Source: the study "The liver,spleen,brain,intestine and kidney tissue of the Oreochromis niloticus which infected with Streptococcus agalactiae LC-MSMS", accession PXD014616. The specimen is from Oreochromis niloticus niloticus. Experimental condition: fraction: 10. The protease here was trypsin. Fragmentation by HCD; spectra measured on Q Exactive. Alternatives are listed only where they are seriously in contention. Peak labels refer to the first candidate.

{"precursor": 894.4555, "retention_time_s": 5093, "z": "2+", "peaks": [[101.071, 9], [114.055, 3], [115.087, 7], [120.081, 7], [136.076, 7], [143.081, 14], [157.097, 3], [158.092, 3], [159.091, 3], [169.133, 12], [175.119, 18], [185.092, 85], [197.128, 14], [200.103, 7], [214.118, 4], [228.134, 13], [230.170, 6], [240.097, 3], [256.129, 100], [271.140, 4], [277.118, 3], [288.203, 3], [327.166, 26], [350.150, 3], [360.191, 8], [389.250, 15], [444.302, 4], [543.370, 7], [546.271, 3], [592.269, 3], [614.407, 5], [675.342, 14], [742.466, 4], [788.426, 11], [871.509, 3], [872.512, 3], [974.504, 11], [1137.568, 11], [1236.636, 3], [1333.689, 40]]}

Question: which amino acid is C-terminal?
R, that is, arginine.

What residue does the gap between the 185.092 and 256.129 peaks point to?
The spacing of 71.037 matches alanine (A), whose residue mass is 71.037.

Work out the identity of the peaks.
175.119 y1 +R | 288.203 y2 +L | 389.250 y3 +T | 675.342 y6 +GND | 788.426 y7 +L | 974.504 y8 +W | 1137.568 y9 +Y | 1236.636 y10 +V | 1333.689 y11 +P | 114.055 b1 +[Acetyl]-A | 185.092 b2 +A | 256.129 b3 +A | 327.166 b4 +A | 158.092 y1-NH3 | 157.097 a2 | 228.134 a3 | 115.087 internal-AA-CO | 143.081 internal-AA | 169.133 internal-PV-CO | 197.128 internal-PV | 200.103 internal-AQ | 214.118 internal-AAA | 271.140 internal-AAQ | 350.150 internal-YW | 360.191 internal-PVY | 546.271 internal-PVYW | 101.071 Imm-Q | 136.076 Imm-Y | 159.091 Imm-W

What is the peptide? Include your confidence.
1. [Acetyl]-AAAAQPVYWLGNDTLR | almost certain

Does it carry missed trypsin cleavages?
No.

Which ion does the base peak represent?
The ion b3 gives the peak at m/z 256.129; it corresponds to the first 3 residues (AAA), charge 1+.

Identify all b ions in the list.
b1, b2, b3 and b4.

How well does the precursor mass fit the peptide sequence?
Calculated m/z 894.4574 implies an error of -2.1 ppm.